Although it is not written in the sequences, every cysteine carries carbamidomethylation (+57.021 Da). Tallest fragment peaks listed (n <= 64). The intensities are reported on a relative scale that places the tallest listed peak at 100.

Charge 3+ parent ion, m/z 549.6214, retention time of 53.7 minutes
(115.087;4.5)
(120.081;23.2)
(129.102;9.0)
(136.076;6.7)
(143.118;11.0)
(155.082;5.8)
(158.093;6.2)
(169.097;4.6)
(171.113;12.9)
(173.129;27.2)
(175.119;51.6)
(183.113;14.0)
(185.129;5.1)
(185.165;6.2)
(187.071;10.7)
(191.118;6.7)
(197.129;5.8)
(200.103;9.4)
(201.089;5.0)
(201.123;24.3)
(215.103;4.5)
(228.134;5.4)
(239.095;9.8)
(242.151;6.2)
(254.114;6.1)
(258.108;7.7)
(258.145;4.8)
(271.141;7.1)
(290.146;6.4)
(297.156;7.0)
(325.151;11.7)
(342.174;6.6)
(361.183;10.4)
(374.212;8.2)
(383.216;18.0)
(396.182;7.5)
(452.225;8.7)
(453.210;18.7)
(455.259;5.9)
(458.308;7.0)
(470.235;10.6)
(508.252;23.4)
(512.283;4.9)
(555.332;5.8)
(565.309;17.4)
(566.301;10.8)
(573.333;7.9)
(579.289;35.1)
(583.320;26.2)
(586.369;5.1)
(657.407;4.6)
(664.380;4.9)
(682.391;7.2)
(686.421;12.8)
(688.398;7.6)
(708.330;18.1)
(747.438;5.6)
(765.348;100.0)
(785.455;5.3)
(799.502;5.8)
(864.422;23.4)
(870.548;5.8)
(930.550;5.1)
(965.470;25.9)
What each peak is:
120.08,imm(F)
143.12,GL-CO internal
158.09,y1-NH3
171.11,GL internal
173.13,VT-CO internal
175.12,y1
183.11,VT-H2O internal
187.07,GE internal
200.10,b2
201.09,EA internal
201.12,VT internal
242.15,AGL internal
254.11,b3-NH3
258.11,GEA internal
258.15,TVG internal
271.14,b3
290.15,y2
325.15,b4-NH3
342.17,b4
361.18,y3
452.23,b6-H2O
453.21,b6-NH3
470.24,b6
508.25,y4
565.31,b7-H2O
579.29,y5
583.32,b7
664.38,b8-H2O
682.39,b8
708.33,y6
765.35,y7
864.42,y8
965.47,y9
Putative peptide: QAAAAGLVTVGEAFADR - confident, 99%
Modifications: none
Calculated mass: 1645.8424 Da
Matched intensity: 73%
Bonds covered: 14 of 16
Organism: Frankia alni
Residues the ladder does not order: Q1-A2, A5-G6

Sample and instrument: Sample organism: Frankia alni ACN14a. Recorded for this sample: strain: ACN14a. Peptides were produced with trypsin as the protease. Instrument = Q Exactive.